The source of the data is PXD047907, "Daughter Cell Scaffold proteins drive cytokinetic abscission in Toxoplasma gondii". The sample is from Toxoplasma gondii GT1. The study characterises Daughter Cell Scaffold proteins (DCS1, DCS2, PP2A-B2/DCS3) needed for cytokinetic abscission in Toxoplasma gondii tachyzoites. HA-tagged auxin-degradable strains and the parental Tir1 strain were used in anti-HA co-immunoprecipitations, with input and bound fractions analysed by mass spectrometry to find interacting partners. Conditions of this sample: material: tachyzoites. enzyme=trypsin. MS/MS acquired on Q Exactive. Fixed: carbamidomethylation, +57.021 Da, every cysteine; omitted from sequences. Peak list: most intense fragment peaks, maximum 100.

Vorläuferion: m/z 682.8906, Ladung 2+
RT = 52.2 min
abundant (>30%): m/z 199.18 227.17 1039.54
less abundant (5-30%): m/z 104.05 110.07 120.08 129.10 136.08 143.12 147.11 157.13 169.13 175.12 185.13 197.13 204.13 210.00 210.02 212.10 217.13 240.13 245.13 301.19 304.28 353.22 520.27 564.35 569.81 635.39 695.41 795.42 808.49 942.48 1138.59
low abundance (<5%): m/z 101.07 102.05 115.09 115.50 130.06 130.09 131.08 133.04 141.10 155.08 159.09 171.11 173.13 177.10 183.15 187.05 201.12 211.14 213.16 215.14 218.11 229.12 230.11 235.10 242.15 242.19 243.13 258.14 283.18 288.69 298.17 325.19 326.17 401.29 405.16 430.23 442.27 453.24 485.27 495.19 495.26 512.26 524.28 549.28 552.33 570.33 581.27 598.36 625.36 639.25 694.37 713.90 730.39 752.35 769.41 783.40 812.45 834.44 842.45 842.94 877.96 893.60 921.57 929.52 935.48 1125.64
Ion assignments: 175.12 = y1; 401.29 = y3; 564.35 = y4; 635.39 = y5; 795.42 = y6; 942.48 = y7; 1039.54 = y8; 520.27 = y8++; 569.81 = y9++; 227.17 = b2; 730.39 = b6; 199.18 = a2; 169.13 = int. VP-CO; 197.13 = int. VP; 213.16 = int. LV; 217.13 = int. PF-CO; 245.13 = int. PF; 405.16 = int. PFC; 752.35 = int. PFCAYL; 120.08 = immonium F; 133.04 = immonium C(cam); 136.08 = immonium Y
Hits:
* LLVPFCAYLLR 99%
Molecular formula: C66H105N15O14S; Bonds covered: 8 of 10; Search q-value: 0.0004; Protein's organism: Toxoplasma gondii; Stretches of unproven order: none